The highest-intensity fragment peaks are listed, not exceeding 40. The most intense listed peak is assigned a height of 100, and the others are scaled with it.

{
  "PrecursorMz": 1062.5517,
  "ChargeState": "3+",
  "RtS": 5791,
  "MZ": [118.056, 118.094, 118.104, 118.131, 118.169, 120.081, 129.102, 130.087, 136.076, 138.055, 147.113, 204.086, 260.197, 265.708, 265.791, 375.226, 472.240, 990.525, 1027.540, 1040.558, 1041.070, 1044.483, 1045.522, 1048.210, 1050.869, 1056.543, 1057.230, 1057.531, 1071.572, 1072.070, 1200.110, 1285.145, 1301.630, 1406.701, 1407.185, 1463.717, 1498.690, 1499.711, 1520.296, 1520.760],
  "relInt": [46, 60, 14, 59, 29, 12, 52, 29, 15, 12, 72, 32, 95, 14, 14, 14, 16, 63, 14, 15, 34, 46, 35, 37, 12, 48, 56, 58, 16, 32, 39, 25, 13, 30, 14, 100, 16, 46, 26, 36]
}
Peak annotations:
129.102 y1-H2O
130.087 y1-NH3
147.113 y1
260.197 y2
375.226 y3
990.525 y26^3
1041.070 b18^2
1044.483 b9
1056.543 precursor-H2O^3
1071.572 y19^2
1072.070 y19^2 iso1
1285.145 b23^2
1463.717 b26^2
Plausible peptides:
- TDIVRENTDNIQLEVARLSTEGNLEDLK (tentative, 60%)
Measured neutral mass: 3184.633 Da

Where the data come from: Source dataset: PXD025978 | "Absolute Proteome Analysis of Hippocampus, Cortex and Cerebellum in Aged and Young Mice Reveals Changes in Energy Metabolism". Species: Mus musculus. Recorded for this sample: strain: C57BL/10J; extract: SDS lysate, MED FASP LysC and trypsin digest. Proteins were digested with trypsin. Instrument: Q Exactive HF; fragmentation: HCD.